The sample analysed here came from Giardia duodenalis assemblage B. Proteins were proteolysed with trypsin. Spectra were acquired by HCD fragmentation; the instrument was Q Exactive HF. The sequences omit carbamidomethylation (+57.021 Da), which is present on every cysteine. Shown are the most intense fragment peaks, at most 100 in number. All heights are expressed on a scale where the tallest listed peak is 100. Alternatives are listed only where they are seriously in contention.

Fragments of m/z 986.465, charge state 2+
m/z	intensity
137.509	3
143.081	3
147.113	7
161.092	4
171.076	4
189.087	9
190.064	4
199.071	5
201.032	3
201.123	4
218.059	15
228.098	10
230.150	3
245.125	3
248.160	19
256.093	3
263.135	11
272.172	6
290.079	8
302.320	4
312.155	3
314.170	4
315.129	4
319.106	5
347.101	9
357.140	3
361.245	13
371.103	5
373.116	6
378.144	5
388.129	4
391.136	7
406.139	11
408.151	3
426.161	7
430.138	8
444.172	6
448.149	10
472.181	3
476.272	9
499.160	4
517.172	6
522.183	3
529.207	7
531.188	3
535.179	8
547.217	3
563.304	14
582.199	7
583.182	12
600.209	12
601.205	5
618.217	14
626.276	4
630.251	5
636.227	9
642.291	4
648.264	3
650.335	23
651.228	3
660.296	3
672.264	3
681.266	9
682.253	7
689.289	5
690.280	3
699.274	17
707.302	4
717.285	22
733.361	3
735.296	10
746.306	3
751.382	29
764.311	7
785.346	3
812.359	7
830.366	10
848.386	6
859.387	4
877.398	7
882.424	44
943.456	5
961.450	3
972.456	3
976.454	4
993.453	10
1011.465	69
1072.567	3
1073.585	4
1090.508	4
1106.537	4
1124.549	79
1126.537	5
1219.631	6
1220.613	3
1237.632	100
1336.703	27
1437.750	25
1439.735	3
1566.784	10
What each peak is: y(1) +K 147.113, y(2) +T 248.160, y(3) +I 361.245, y(4) +D 476.272, y(5) +S 563.304, y(6) +S 650.335, y(7) +T 751.382, y(8) +M 882.424, y(9) +E 1011.465, y(10) +L 1124.549, y(11) +L 1237.632, y(12) +V 1336.703, y(13) +T 1437.750, y(14) +E 1566.784, b(2) +ST 189.087, b(4) +GC 406.139, b(5) +E 535.179, b(6) +T 636.227, b(7) +V 735.296, b(8) +L 848.386, b(10) +LE 1090.508, y(2)-H2O 230.150, y(9)-H2O 993.453, y(10)-H2O 1106.537, y(11)-H2O 1219.631, y(11)-NH3 1220.613, b(2)-H2O 171.076, b(3)-H2O 228.098, b(4)-H2O 388.129, b(5)-H2O 517.172, b(6)-H2O 618.217, b(7)-H2O 717.285, b(8)-H2O 830.366, b(9)-H2O 943.456, a(2) 161.092, a(4) 378.144, a(7) 707.302, internal GC-CO 190.064, internal TV 201.123, internal GC 218.059, internal CE 290.079, internal TGC 319.106, internal GCE 347.101, internal TGCE 448.149
First choice: STGCETVLLEMTSSDITK
Confidence: 0.99
Lower-ranked matches: none close
Mods: only the fixed ones
Share of listed intensity explained: 71%
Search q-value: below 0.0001
From protein: A-type flavoprotein lateral transfer candidate (QR46_4521, A0A132NN50)
Protein positions: 266-283
Protein's organism: Giardia duodenalis
Observed mass: 1970.915 Da